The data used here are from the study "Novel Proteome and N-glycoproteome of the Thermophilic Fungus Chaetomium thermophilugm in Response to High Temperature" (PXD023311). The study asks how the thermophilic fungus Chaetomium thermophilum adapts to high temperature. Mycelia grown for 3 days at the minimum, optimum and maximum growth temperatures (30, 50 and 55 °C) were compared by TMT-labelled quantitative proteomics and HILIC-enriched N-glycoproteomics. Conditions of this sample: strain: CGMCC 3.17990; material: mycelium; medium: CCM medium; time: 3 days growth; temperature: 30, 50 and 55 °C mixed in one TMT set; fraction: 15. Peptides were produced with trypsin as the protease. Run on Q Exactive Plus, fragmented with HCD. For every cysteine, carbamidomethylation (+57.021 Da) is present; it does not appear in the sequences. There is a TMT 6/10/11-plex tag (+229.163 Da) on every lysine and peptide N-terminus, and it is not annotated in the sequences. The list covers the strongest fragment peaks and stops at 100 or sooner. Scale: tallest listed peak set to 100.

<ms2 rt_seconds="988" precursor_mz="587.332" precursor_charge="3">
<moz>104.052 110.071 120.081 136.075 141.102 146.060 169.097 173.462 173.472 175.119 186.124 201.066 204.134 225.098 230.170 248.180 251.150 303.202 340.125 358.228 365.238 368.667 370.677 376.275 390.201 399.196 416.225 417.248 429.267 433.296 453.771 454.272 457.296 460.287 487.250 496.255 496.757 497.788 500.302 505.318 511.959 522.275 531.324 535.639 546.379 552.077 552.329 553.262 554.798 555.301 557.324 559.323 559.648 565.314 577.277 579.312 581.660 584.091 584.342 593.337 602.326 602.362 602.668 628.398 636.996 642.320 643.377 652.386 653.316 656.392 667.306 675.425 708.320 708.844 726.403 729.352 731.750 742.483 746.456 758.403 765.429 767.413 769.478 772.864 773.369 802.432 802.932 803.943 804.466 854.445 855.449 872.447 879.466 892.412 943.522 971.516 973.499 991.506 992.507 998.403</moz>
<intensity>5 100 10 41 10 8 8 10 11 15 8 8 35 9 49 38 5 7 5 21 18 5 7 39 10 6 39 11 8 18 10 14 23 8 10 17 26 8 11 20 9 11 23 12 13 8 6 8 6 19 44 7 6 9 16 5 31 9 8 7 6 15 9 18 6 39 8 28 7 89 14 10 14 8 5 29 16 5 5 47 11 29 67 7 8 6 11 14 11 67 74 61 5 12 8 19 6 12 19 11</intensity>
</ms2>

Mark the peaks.
376.275: y1 +K; 505.318: y2 +E; 652.386: y3 +F; 767.413: y4 +D; 854.445: y5 +S; 991.506: y6 +H; 496.255: y6^2+; 602.326: y8^2+ +VI; 358.228: b1 +Q; 429.267: b2 +A; 500.302: b3 +A; 557.324: b4 +G; 656.392: b5 +V; 769.478: b6 +I; 453.771: b7^2+ +H; 554.798: b9^2+ +SD; 973.499: y6-H2O; 487.250: y6-H2O^2+; 628.398: a5; 340.125: int(HSD); 110.071: imm(H); 120.081: imm(F); 230.170: cleaved tag

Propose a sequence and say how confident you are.
QAAGVIHSDFEK
Est. probability: 0.99
Close rivals: -